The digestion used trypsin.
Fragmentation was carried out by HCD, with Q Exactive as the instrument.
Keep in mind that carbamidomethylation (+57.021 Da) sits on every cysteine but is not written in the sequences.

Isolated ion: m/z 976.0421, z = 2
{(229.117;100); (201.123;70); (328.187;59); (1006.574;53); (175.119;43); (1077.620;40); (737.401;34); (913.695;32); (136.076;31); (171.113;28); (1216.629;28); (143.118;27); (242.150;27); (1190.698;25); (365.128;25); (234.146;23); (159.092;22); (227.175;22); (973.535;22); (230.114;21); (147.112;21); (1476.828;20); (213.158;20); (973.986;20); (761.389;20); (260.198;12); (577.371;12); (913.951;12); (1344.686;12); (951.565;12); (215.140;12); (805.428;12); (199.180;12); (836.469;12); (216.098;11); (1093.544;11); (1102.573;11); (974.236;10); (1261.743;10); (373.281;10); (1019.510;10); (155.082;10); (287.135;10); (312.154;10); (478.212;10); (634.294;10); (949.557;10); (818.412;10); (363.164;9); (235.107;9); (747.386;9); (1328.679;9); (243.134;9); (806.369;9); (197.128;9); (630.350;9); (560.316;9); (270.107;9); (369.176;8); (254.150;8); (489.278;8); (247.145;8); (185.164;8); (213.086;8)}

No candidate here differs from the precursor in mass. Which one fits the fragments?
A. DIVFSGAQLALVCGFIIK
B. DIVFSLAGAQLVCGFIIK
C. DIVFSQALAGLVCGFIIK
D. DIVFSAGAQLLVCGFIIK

(C)

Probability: 0.99
Peak assignments: 143.12 int(GL-CO) | 147.11 y1 | 171.11 int(GL) | 185.16 int(IV-CO) | 199.18 int(II-CO) | 201.12 a2 | 213.16 int(IV) | 216.10 int(SQ) | 227.18 int(II) | 229.12 b2 | 235.11 int(FS) | 242.15 int(LAG) | 247.15 int(VF) | 260.20 y2 | 287.14 int(SQA) | 328.19 b3 | 363.16 int(FSQ) | 365.13 int(CGF) | 373.28 y3 | 478.21 int(CGFI) | 577.37 y5 | 737.40 y6 | 761.39 b7 | 836.47 y7 | 949.56 y8 | 1006.57 y9 | 1077.62 y10 | 1190.70 y11 | 1261.74 y12 | 1476.83 y14